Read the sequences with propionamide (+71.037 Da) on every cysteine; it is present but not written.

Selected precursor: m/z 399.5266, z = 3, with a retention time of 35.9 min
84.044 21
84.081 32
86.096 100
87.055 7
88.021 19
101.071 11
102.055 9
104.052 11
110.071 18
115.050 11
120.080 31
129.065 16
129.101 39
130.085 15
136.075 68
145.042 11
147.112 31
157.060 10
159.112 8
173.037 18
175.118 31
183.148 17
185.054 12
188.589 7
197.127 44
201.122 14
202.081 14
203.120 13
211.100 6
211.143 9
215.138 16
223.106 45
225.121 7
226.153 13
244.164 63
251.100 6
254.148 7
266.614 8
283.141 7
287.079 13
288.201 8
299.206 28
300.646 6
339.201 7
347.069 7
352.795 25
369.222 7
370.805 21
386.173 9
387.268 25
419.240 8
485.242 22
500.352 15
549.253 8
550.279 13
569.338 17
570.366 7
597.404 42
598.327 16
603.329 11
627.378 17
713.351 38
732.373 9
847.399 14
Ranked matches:
1. VSYDEWNRK (90%)
PTMs: none
Formula: C53H77N15O17
Monoisotopic mass: 1195.5622 Da
Precursor mass error: -3.5 ppm
Intensity explained: 22%
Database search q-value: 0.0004
Source protein: Glycogen debranching enzyme (AGL, P35573)
Organism: Homo sapiens
Interpreted peaks:
Y immonium: 136.075
y1-H2O: 129.101
K-NH3 immonium: 84.081
y1: 147.112
E-H2O immonium: 84.044
y1-NH3: 130.085
y6: 847.399
y4: 603.329
y5: 732.373
E immonium: 102.055
a2: 159.112
y8^2: 549.253
N immonium: 87.055

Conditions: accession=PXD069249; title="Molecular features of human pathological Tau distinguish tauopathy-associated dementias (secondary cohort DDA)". The sample material stems from Homo sapiens. Sample details: material: brain tissue, Brodmann area 39; extract: sarkosyl-insoluble fraction; clinical group: corticobasal degeneration. enzyme=trypsin. Instrument and fragmentation method: Q Exactive HF, HCD.